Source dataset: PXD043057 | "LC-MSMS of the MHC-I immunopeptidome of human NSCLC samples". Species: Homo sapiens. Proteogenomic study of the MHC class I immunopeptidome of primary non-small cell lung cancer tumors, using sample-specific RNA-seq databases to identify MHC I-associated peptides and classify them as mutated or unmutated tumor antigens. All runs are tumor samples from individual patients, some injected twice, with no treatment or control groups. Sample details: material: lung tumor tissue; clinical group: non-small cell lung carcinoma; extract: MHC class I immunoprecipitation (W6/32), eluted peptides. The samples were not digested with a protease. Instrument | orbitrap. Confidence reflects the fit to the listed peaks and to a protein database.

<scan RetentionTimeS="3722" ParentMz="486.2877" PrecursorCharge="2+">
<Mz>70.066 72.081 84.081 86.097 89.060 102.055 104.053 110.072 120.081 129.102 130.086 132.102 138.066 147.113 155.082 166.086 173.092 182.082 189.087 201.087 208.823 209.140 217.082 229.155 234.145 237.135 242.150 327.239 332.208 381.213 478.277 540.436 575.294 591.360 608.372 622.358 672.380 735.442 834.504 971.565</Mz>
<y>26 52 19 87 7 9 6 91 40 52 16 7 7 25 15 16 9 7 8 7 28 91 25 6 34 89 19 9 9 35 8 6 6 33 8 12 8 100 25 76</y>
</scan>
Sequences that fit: {"HVLGAIFSK": "99%"}
Mods: none; Calculated mass: 970.5600 Da; Backbone bonds with an ion: 7 of 8; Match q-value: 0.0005; Source protein: Heparan-sulfate 6-O-sulfotransferase 2 (HS6ST2, Q96MM7); Residues: 128-136; Organism: Homo sapiens; Stretches of unproven order: G4-A5
Peak assignments:
ion	m/z
y7	735.442
a2	209.140
immonium H	110.072
b2	237.135
immonium L/I	86.097
precursor	971.565
y1-H2O	129.102
immonium V	72.081
immonium F	120.081
y3	381.213
y2	234.145
b6	591.360
y1	147.113
y8	834.504
immonium K-NH3	84.081
int LGA	242.150
y1-NH3	130.086
y6	622.358
b3-H2O	332.208
b5	478.277